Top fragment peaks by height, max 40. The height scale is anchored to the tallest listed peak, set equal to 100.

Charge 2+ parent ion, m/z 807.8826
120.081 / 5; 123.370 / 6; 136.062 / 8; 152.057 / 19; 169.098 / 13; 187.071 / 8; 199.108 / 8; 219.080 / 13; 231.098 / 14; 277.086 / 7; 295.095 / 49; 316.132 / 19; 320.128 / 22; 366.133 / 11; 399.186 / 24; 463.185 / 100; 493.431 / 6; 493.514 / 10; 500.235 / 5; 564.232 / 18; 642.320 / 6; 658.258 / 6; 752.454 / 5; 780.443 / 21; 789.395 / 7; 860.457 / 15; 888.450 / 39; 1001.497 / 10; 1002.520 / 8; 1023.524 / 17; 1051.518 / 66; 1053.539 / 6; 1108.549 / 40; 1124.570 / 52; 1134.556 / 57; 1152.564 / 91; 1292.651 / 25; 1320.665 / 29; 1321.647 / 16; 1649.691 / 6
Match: DAADIRFVYTPAM[Oxidation]E
Chance of being right: 99%
PTMs: oxidation on M13
Chemical formula: C71H107N17O24S
Calculated monoisotopic mass: 1613.7396 Da
Error: +6.9 ppm
Share of listed intensity explained: 76%
Protein match: Metalloproteinase inhibitor 1 (TIMP1, P01033)
Protein positions: 77-90
Species: Homo sapiens
Precursor neutral mass: 1613.751 Da
Fragment matches:
120.081 / 5 "immonium F"; 123.370 / 6 "none"; 136.062 / 8 "none"; 152.057 / 19 "none"; 169.098 / 13 "internal PA"; 187.071 / 8 "b2"; 199.108 / 8 "internal TP"; 219.080 / 13 "internal AM[Oxidation]"; 231.098 / 14 "y2-CH4SO"; 277.086 / 7 "y2-H2O"; 295.095 / 49 "y2"; 316.132 / 19 "internal PAM[Oxidation]"; 320.128 / 22 "none"; 366.133 / 11 "y3"; 399.186 / 24 "y4-CH4SO"; 463.185 / 100 "y4"; 493.431 / 6 "none"; 493.514 / 10 "none"; 500.235 / 5 "y5-CH4SO"; 564.232 / 18 "y5"; 642.320 / 6 "b6"; 658.258 / 6 "none"; 752.454 / 5 "none"; 780.443 / 21 "none"; 789.395 / 7 "b7"; 860.457 / 15 "a8"; 888.450 / 39 "b8"; 1001.497 / 10 "none"; 1002.520 / 8 "none"; 1023.524 / 17 "a9"; 1051.518 / 66 "b9"; 1053.539 / 6 "none"; 1108.549 / 40 "none"; 1124.570 / 52 "a10"; 1134.556 / 57 "b10-H2O"; 1152.564 / 91 "b10"; 1292.651 / 25 "none"; 1320.665 / 29 "b12"; 1321.647 / 16 "none"; 1649.691 / 6 "none"

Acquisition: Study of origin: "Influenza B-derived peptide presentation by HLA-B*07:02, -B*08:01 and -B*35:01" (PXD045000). Source species: Homo sapiens. Conditions of this sample: strain: C1R.B*35:01; material: B-lymphoblastoid cells; genotype: transfected with HLA-B*35:01; treatment: uninfected; extract: HLA class I peptides immunopurified with W6/32 antibody; fraction: pool 4. The peptides under study were measured in the absence of a protease digestion step. Instrument | Q Exactive.